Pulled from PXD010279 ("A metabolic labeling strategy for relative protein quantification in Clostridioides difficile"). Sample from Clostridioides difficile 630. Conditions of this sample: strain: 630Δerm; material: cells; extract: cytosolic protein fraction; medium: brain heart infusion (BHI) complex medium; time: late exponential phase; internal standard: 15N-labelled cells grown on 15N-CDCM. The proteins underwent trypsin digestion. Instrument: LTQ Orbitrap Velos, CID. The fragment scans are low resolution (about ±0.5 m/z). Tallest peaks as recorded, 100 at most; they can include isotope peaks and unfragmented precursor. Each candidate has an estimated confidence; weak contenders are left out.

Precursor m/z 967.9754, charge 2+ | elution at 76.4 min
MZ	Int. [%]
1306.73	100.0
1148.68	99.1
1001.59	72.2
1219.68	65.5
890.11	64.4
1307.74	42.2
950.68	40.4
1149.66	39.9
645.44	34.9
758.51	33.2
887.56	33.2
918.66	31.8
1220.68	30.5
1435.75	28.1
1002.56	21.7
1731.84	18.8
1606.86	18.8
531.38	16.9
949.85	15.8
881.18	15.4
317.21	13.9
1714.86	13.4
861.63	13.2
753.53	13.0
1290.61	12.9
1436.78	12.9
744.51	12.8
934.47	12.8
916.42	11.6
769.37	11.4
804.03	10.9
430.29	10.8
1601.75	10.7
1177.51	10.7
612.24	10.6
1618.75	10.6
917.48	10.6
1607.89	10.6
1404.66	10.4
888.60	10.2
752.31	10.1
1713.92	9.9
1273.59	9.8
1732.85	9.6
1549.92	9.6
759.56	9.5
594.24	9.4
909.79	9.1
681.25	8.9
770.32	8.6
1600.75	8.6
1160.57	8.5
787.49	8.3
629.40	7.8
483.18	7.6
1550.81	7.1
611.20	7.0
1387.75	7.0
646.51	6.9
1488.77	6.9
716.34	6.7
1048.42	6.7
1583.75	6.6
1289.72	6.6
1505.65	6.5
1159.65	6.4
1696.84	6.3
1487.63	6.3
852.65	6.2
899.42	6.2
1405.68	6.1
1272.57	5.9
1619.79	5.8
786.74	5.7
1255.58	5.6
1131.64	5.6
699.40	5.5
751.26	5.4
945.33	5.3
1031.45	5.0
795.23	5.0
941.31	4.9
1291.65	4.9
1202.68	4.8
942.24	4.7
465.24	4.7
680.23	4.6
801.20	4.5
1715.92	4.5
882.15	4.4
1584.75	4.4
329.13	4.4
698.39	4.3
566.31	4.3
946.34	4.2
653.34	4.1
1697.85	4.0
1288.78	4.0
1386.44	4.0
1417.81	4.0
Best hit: VGGN(+0.98)GNESAFNELNTLLGK
Estimated probability: 0.95
Formula: C82H131N23O31
Calculated monoisotopic mass: 1933.9381 Da
Precursor mass error: -1.0 ppm
From protein: Cell surface protein cwp84 (cwp84, Q183M1)
Location: 785-803
Observed mass: 1933.936 Da
Order not shown by the fragments: G18-K19
Labelled peaks: 317.21 (y3) | 329.13 (b4) | 430.29 (y4) | 483.18 (b6-NH3) | 531.38 (y5) | 611.20 (b7-H2O) | 612.24 (b7-NH3) | 629.40 (b7) | 645.44 (y6) | 646.51 (y6 M+1) | 698.39 (b8-H2O) | 699.40 (b8-NH3) | 716.34 (b8) | 758.51 (y7) | 759.56 (y7 M+1) | 769.37 (b9-H2O) | 787.49 (b9) | 804.03 (y15++) | 861.63 (y16++) | 881.18 (y17-H2O++) | 887.56 (y8) | 888.60 (y8 M+1) | 890.11 (y17++) | 916.42 (b10-H2O) | 918.66 (y18++) | 934.47 (b10) | 1001.59 (y9) | 1002.56 (y9 M+1) | 1031.45 (b11-NH3) | 1048.42 (b11) | 1131.64 (y10-NH3) | 1148.68 (y10) | 1149.66 (y10 M+1) | 1160.57 (b12-NH3) | 1177.51 (b12) | 1202.68 (y11-NH3) | 1219.68 (y11) | 1220.68 (y11 M+1) | 1272.57 (b13-H2O) | 1273.59 (b13-NH3) | 1288.78 (y12-H2O) | 1289.72 (y12-NH3) | 1290.61 (b13) | 1291.65 (b13 M+1) | 1306.73 (y12) | 1307.74 (y12 M+1) | 1387.75 (b14-NH3) | 1404.66 (b14) | 1405.68 (b14 M+1) | 1417.81 (y13-H2O) | 1435.75 (y13) | 1436.78 (y13 M+1) | 1487.63 (b15-H2O) | 1488.77 (b15-NH3) | 1505.65 (b15) | 1549.92 (y14) | 1550.81 (y14 M+1) | 1600.75 (b16-H2O) | 1601.75 (b16-NH3) | 1606.86 (y15) | 1607.89 (y15 M+1) | 1618.75 (b16) | 1619.79 (b16 M+1) | 1713.92 (b17-H2O) | 1714.86 (b17-NH3) | 1715.92 (b17-NH3 M+1) | 1731.84 (b17) | 1732.85 (b17 M+1)